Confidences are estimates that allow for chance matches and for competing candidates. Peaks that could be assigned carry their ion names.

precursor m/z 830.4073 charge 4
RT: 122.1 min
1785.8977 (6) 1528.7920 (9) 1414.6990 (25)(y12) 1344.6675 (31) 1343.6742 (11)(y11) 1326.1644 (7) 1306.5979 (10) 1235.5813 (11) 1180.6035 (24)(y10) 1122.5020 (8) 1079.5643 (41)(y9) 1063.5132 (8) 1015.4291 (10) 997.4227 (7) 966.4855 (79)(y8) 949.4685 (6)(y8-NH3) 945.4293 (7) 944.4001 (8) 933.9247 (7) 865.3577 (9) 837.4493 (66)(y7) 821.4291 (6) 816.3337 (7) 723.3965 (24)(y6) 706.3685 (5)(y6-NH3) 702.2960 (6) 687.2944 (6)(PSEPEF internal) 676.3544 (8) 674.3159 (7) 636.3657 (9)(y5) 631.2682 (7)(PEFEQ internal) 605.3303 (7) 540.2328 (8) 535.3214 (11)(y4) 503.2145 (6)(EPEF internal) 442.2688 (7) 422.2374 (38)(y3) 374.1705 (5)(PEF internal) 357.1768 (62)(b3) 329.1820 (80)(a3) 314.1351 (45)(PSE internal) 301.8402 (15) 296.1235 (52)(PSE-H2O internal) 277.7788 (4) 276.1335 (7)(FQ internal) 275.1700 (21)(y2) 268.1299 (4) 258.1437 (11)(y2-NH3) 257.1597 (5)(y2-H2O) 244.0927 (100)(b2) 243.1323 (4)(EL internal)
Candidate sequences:
#1 (+42.01)-SNLPSEPEFEQAYKELAYTLENSTLFQK [probable]
PTMs: acetylation on the N-terminus
Precursor error: +0.6 ppm
Bond coverage: 13 of 27
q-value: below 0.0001
Protein match: Glutamate dehydrogenase (SMACR_07546, A0A8S9A0U9)
Residues: 2-29
Neutral mass: 3317.600 Da
Order not fixed by the main ion series: S1-N2, P4-L16, Q27-K28

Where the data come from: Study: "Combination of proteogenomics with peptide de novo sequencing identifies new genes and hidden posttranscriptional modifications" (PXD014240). The origin of the sample is Sordaria macrospora. The sample: strain: R19027 (wild type); genotype: wild type; genome: PRJNA391581; material: mycelium; time: 7 days; medium: BMM liquid medium; method: trypsin digestion, pH 8. Protein digestion was performed with trypsin.